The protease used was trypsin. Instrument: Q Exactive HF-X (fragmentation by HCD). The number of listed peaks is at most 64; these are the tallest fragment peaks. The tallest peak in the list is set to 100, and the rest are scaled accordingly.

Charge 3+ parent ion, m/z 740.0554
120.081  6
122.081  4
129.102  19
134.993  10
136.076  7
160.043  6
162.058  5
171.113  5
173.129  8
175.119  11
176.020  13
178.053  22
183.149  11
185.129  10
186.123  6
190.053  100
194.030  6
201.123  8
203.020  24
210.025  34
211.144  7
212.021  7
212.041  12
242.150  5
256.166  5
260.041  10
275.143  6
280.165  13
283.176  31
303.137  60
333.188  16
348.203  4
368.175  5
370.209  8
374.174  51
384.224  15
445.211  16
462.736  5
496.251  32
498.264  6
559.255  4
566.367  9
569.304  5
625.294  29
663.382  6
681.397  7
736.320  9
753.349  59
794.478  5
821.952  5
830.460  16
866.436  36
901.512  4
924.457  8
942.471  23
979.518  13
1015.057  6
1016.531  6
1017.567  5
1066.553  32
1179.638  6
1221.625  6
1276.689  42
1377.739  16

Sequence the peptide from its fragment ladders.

The precursor at m/z 740.0554, charge 3+, has a neutral mass of 2217.144 Da.

y ions read from the C-terminal end; the starting point is water plus a proton (19.018):
y1 175.119: +156.101 = R
y3 333.188: +158.069 = a gap, perhaps A + S, or G + T
y4 496.251: +163.063 = Y
y5 625.294: +129.043 = E
y6 753.349: +128.055 = Q
y7 866.436: +113.087 = L/I
y8 979.518: +113.082 = L/I
y9 1066.553: +87.035 = S
y10 1179.638: +113.085 = L/I
y11 1276.689: +97.051 = P
y12 1377.739: +101.050 = T
From the last y ion to the whole peptide (MH+): 840.41 = an unresolved gap

b series from the N-terminal end, starting value H+ (1.007):
b1 190.053: +189.046 = M(+15.99) with the terminal +42.01
b2 303.137: +113.084 = L/I
b3 374.174: +71.037 = A
b4 445.211: +71.037 = A
b5 559.255: +114.044 = N
b? 942.471: +383.216 = an unresolved gap

Given the precursor mass, the b ion at 559.255 and the y ion at 1377.739 break bonds that are 282.16 apart: an unresolved gap

These singly charged ions give only part of the sequence: [+42.0106]-M[+15.9949]LAAN(282.16 Da)TPLSLLQEY(158.069 Da)R. L is written for L/I.

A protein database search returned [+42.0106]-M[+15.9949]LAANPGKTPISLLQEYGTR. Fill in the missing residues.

282.16: PGK, 282.169 by calculation
158.069: GT, 158.069 by calculation
Calculated mass 2217.146 Da; observed 2217.144 Da.

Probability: 0.99
Ions assigned: 190.053 [b1] | 303.137 [b2] | 753.349 [y6] | 374.174 [b3] | 1276.689 [y11] | 866.436 [y7] | 496.251 [y4] | 1066.553 [y9] | 283.176 [int(PGK)] | 625.294 [y5] | 942.471 [b9] | 830.460 [y15++] | 333.188 [y3] | 1377.739 [y12] | 445.211 [b4] | 384.224 [int(PGKT)] | 979.518 [y8] | 183.149 [int(PI-CO)] | 175.119 [y1] | 185.129 [int(LA)] | 736.320 [y6-NH3] | 173.129 [int(IS-CO)] | 370.209 [int(LAAN)] | 924.457 [b9-H2O] | 201.123 [int(IS)] | 136.076 [imm(Y)] | 211.144 [int(PI)] | 1221.625 [b12-H2O] | 1179.638 [y10] | 1015.057 [y19++] | 275.143 [a2] | 186.123 [int(GK)] | 162.058 [a1] | 462.736 [b9-H2O++] | 256.166 [int(LAA)] | 368.175 [y6-H2O++] | 242.150 [int(LQ)] | 559.255 [b5]